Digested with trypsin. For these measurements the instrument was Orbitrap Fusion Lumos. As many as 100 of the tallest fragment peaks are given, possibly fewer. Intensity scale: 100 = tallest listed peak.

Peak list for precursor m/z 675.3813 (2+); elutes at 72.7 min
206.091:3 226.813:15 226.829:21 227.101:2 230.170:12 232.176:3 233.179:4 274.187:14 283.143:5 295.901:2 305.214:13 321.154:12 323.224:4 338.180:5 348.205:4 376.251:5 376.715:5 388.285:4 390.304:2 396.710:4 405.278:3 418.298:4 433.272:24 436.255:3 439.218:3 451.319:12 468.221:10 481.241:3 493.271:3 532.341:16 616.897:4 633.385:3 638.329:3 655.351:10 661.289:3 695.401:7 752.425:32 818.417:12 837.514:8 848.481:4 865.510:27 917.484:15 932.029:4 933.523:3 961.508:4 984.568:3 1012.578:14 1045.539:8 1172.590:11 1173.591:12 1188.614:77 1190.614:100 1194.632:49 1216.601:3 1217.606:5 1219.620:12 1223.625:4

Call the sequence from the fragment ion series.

At charge 2+, a precursor m/z of 675.3813 gives a neutral mass of 1348.748 Da.

y ladder from the C-terminus, baseline water + proton = 19.018:
y2 338.180: +319.162 = a gap, perhaps R + Y
y? 655.351: +317.171 = residues not identified by this step
y? 818.417: +163.066 = Y
y? 917.484: +99.067 = V
End of the y ladder to MH+: 432.27 = Q with the terminal +304.21

From a start of one proton (1.007), the b ions read from the N-terminal end:
b1 433.272: +432.265 = Q with the terminal +304.21
b2 532.341: +99.069 = V
b3 695.401: +163.060 = Y
b4 752.425: +57.024 = G
b5 865.510: +113.085 = L/I
b6 1012.578: +147.068 = F
How far from the last b ion to MH+ minus water? 319.17 = a gap, perhaps R + Y

Putting the steps together: [+304.2071]-QVYGLF[319.162 Da]. This is not a full sequence. Read L as L or I.

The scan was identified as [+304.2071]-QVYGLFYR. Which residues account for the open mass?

Gap 319.162 -> YR (319.164)
The whole peptide comes to 1348.746 Da, against 1348.748 measured.

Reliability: 99%
Interpreted peaks:
305.214	intact tag
321.154	y2-17
338.180	y2
405.278	a1
433.272	b1
468.221	y3-17
481.241	YGLF internal
532.341	b2
638.329	y5-17
655.351	y5
695.401	b3
752.425	b4
818.417	y6
837.514	a5
848.481	b5-17
865.510	b5
917.484	y7
1012.578	b6